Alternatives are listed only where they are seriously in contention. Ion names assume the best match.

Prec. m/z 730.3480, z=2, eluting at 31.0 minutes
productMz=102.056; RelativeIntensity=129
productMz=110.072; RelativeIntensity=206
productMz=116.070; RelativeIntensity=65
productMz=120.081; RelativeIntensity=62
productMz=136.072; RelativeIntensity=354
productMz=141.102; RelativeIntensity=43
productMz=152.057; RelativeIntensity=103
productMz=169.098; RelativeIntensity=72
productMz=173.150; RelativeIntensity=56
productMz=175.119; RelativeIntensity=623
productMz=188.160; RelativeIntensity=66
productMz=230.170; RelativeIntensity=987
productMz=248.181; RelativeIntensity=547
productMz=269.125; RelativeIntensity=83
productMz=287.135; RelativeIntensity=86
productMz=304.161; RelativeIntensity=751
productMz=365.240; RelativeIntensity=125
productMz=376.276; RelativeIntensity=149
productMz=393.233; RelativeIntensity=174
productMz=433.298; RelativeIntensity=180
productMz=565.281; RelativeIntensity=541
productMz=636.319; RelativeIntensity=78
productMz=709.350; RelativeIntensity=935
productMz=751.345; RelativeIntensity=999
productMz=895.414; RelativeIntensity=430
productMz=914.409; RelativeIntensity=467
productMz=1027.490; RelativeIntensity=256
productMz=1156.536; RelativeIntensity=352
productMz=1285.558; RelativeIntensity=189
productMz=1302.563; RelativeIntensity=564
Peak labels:
102.056	Imm-E
175.119	y1
230.170	tag ion
287.135	y2-NH3
304.161	y2
365.240	a1
393.233	b1
565.281	b3
636.319	b4
709.350	y5
751.345	b5
895.414	y7
914.409	b6
1027.490	b7
1156.536	b8
Putative peptide: [TMT6plex]-YGDADYLEER (99%)
Mods: a TMT 6/10/11-plex tag on the N-terminus | Formula: C61[13C]4H95N14[15N]O23 | Explained intensity: 72% | Protein's organism: Homo sapiens | Precursor neutral mass: 1458.681 Da | Cleavage: one end was not made by the enzyme | Residues whose order the peaks leave open: G2-D3

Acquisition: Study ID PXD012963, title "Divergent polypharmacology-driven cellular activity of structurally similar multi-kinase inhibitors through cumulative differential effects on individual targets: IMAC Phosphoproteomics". Biological source: Homo sapiens. The sample: strain: NCI-H1155; material: cells; health: lung cancer cell line; dose: 1 µM; time: 3 h; extract: IMAC phosphopeptide enrichment; tmt channels: DMSO vehicle, foretinib, cabozantinib (duplicates each). The protease here was trypsin. Analysis was carried out on Q Exactive.